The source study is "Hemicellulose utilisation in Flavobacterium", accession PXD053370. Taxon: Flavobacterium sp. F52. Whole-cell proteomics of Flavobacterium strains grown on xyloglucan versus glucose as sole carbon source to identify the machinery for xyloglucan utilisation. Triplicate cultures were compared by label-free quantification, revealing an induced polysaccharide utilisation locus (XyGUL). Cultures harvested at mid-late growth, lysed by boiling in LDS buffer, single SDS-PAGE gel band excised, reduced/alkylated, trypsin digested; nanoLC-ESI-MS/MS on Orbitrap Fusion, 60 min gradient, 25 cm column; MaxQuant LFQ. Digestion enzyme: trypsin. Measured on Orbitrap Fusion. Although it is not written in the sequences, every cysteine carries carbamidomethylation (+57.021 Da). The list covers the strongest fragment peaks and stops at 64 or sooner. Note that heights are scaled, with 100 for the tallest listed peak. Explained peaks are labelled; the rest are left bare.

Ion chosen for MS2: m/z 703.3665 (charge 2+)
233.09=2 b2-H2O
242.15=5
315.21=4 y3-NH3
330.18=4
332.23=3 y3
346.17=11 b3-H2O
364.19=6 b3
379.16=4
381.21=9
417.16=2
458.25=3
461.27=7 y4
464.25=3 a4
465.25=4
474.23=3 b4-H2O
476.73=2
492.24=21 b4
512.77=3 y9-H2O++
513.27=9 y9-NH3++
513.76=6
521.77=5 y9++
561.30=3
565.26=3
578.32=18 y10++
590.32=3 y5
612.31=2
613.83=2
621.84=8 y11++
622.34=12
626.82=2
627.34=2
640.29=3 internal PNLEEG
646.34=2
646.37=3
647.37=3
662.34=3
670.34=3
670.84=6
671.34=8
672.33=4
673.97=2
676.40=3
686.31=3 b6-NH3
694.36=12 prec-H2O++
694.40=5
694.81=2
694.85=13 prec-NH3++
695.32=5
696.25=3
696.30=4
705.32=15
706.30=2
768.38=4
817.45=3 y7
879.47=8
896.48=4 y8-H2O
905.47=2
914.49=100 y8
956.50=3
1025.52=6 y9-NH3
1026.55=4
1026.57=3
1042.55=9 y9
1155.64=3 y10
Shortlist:
1. YSIQPNLEEGKK | near certain, 99%
Mods: none; Precursor mass error: -4.6 ppm; Intensity explained: 61%; Bonds covered: 8 of 11